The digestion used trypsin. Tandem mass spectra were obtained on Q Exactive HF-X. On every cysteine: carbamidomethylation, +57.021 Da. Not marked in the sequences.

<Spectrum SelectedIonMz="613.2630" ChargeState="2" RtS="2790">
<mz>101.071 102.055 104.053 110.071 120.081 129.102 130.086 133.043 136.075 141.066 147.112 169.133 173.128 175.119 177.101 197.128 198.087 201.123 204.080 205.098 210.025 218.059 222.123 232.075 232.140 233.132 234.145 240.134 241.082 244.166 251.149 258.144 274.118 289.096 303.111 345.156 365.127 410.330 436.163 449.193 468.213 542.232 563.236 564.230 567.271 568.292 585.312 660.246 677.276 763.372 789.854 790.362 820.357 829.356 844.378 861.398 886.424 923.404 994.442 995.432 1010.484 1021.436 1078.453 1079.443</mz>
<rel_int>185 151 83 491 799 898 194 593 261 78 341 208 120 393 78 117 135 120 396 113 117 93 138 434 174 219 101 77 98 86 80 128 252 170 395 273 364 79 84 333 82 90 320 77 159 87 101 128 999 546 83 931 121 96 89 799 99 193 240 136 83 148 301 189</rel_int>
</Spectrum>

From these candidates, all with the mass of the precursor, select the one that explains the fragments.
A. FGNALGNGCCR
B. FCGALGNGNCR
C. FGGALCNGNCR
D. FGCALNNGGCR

FGCALNNGGCR, choice D. Matching the b and y ions to the spectrum gives 4 for A, 8 for B, 5 for C and 11 for D.

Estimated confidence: firm, 99%
Interpreted peaks: 175.119 y1+, 449.193 y4+, 563.236 y5+, 677.276 y6+, 790.362 y7+, 861.398 y8+, 1021.436 y9+, 1078.453 y10+, 205.098 b2+, 365.127 b3+, 436.163 b4+, 660.246 y6-NH3+, 844.378 y8-NH3+, 177.101 a2+, 289.096 internal GCA, 120.081 immonium F, 133.043 immonium C(cam)